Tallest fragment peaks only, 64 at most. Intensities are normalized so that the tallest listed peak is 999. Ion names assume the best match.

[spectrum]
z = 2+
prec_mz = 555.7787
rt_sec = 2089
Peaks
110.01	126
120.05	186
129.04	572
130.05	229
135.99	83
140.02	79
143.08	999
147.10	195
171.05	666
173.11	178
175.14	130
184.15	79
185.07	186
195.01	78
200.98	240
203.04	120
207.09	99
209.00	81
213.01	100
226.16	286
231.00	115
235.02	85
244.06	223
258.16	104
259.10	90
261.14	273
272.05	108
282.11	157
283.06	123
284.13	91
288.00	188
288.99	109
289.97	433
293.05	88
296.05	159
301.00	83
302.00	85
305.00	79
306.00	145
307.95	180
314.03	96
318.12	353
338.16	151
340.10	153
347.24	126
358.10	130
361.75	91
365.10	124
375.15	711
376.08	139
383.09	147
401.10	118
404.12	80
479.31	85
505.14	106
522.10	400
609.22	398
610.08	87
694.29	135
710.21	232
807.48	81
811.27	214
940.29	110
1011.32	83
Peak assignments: 147.10 y_1 +K; 261.14 y_2 +N; 318.12 y_3 +G; 375.15 y_4 +G; 522.10 y_5 +F; 609.22 y_6 +S; 305.00 y_6^2+; 710.21 y_7 +T; 811.27 y_8 +T; 940.29 y_9 +E; 1011.32 y_10 +A; 171.05 b_2 +VA; 401.10 b_4 +ET; 129.04 y_1-18; 244.06 y_2-17; 358.10 y_4-17; 505.14 y_5-17; 282.11 b_3-18; 383.09 b_4-18; 143.08 a_2; 272.05 a_3; 120.05 immonium F; 376.08 y_4 isotope; 610.08 y_6 isotope
Top candidate: VAETTSFGGNK
Conf.: 0.99
Mods: none | Chemical formula: C47H75N13O18 | Monoisotopic mass: 1109.5353 Da | Intensity explained: 56% | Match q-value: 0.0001 | Measured neutral mass: 1109.543 Da | Residues whose order the peaks leave open: none

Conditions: The study covers Vibrio cholerae O1 biovar El Tor str. N16961 and Vibrio phage ICP1_2006_E. Peptides were generated by digestion with trypsin. Which instrument and fragmentation? Orbitrap Fusion Lumos and HCD. Fragment masses are of low resolution, good to about 0.5 m/z.